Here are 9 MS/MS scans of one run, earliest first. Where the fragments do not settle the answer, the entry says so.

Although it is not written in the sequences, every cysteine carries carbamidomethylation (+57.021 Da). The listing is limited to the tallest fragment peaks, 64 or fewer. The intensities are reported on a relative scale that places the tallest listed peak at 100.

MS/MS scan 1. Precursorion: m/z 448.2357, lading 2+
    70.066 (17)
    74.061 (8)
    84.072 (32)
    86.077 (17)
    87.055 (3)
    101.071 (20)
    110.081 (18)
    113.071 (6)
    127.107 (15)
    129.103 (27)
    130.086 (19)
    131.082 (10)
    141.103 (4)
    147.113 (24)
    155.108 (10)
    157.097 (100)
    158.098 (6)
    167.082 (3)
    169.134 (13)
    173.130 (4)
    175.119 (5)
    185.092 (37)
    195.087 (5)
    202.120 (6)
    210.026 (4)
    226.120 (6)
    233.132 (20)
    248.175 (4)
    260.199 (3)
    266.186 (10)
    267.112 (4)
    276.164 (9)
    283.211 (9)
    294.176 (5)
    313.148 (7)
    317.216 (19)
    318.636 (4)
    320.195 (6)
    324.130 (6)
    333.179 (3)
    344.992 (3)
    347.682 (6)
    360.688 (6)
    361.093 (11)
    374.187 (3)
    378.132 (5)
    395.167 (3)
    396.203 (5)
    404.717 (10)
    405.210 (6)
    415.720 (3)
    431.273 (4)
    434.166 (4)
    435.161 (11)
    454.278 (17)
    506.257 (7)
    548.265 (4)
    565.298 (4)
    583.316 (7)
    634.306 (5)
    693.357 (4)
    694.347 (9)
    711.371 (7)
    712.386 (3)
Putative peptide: unknown
Precursor neutral mass: 894.457 Da

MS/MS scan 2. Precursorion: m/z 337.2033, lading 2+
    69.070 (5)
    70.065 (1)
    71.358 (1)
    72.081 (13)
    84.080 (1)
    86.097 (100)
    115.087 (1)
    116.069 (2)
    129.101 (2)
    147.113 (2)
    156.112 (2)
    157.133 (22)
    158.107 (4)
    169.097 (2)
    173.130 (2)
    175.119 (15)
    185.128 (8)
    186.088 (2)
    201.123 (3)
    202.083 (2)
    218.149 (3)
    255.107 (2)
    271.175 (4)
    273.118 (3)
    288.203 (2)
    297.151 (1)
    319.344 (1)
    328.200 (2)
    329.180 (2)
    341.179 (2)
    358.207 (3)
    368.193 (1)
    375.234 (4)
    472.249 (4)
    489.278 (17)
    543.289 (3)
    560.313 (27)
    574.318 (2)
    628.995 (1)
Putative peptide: no confident match
Precursor neutral mass: 672.392 Da

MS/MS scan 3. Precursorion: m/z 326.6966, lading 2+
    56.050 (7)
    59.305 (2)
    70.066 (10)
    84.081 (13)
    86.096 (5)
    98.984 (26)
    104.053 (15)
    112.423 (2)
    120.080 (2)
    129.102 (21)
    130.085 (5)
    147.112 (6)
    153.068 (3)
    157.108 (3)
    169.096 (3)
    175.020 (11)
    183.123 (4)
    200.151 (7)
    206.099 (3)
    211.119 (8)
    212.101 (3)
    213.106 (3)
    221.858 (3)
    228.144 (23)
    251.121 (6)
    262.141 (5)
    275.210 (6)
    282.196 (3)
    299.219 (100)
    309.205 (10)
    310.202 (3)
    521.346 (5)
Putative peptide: not identified
Precursor neutral mass: 651.379 Da

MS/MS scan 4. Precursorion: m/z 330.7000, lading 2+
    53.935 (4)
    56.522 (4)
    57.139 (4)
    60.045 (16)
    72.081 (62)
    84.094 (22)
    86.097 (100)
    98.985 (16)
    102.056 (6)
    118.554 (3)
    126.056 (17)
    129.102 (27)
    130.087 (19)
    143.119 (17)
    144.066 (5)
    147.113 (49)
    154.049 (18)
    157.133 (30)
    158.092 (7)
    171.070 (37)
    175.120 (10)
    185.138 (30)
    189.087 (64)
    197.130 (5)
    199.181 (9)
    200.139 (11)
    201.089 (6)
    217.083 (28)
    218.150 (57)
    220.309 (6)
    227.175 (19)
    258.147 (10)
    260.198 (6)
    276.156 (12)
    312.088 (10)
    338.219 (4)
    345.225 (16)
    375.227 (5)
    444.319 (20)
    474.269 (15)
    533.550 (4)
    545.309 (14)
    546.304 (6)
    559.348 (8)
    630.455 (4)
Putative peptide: not identified
Precursor neutral mass: 659.385 Da

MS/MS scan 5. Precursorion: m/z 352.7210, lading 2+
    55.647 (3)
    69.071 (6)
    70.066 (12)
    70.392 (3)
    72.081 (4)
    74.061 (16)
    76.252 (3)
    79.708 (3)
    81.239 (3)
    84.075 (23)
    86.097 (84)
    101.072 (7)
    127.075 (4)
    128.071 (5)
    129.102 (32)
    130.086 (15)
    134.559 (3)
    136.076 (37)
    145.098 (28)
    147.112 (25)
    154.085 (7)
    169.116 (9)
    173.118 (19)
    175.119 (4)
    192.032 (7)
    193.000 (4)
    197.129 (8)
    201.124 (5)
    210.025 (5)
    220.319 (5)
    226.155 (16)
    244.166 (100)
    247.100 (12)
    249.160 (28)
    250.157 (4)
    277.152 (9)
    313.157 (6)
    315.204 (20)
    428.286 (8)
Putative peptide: unassigned
Precursor neutral mass: 703.427 Da

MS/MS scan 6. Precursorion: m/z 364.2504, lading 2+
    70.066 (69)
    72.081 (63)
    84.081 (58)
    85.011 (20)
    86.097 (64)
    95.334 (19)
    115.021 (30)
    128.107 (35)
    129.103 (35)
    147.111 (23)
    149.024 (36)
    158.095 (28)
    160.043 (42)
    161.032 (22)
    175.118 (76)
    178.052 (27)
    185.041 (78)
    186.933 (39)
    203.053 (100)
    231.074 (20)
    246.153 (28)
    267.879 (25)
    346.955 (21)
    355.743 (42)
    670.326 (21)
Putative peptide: unassigned
Precursor neutral mass: 726.486 Da

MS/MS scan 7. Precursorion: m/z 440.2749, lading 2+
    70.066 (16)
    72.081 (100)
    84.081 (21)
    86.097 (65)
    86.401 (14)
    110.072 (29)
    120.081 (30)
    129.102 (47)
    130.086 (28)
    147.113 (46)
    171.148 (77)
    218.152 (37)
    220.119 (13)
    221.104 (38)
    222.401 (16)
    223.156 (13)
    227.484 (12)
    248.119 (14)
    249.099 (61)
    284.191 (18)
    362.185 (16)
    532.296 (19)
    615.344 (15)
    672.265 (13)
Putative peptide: unknown
Precursor neutral mass: 878.535 Da

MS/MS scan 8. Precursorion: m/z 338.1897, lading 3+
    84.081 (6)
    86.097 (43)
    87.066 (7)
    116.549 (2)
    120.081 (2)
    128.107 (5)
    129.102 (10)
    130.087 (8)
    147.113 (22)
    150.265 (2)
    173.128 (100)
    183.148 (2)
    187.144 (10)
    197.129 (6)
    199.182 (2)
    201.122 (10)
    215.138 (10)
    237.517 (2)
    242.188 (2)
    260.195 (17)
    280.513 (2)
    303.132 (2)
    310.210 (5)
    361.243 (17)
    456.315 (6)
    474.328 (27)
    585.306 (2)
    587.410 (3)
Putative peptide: not identified
Precursor neutral mass: 1011.547 Da

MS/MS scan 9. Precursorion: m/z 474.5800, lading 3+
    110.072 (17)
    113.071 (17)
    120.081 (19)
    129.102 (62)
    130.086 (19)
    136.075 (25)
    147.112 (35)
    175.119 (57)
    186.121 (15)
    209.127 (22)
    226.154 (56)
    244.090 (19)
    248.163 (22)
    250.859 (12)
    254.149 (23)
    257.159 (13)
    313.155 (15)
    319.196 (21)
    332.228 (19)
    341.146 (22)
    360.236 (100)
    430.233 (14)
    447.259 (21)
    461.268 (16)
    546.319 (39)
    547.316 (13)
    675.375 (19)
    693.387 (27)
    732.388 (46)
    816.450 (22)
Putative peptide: NEGYIIGDVEGKK
How sure: 0.95
Modified residues: none
Elemental formula: C62H100N16O22
Monoisotopic mass: 1420.7198 Da
Precursor neutral mass: 1420.718 Da
Fragment assignments: 129.102 (y1-H2O+), 130.086 (y1-NH3+), 136.075 (imm Y), 147.112 (y1+), 244.090 (b2+), 332.228 (y3+), 447.259 (internal-GYII), 461.268 (y4+), 675.375 (y6+), 732.388 (y7+)

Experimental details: The sample material stems from Streptococcus pneumoniae TIGR4. The study checks for ribosomal protein bL27 and its N-terminal processing in purified 70S ribosomes of Streptococcus pneumoniae. Ribosomes from wild-type TIGR4 are compared with those from a TIGR4 mutant lacking the Prp protease, one run each. The sample: strain: TIGR4; material: purified 70S ribosome; extract: in-gel trypsin digest, three gel slices. Protein cleavage by trypsin. MS instrument: Q Exactive HF.